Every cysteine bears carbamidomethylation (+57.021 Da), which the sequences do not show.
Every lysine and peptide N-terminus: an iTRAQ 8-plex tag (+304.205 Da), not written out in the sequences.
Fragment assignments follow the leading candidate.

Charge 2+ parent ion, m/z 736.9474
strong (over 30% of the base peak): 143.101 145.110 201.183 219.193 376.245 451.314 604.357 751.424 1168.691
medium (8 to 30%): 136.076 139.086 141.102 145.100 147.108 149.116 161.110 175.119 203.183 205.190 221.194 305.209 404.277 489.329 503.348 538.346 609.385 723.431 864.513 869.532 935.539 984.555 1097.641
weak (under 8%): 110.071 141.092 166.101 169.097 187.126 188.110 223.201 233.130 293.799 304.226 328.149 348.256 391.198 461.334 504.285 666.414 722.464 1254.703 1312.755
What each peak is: 451.314 -> y1 +K, 538.346 -> y2 +S, 609.385 -> y3 +A, 722.464 -> y4 +I, 869.532 -> y5 +F, 984.555 -> y6 +D, 1097.641 -> y7 +L, 376.245 -> b1 +A, 489.329 -> b2 +L, 604.357 -> b3 +D, 751.424 -> b4 +F, 864.513 -> b5 +I, 935.539 -> b6 +A, 348.256 -> a1, 461.334 -> a2, 723.431 -> a4, 305.209 -> cleaved tag
Peptide: ALDFIASK, almost certain, 99%
Modified residues: only the fixed ones | Elemental formula: C54[13C]14H113N15[15N]2O18 | Monoisotopic mass: 1471.8860 Da | Error: -3.9 ppm | Intensity explained: 44% | Observed mass: 1471.880 Da | Stretches of unproven order: none

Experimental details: Protein cleavage by trypsin. What were the spectra measured on? Q Exactive.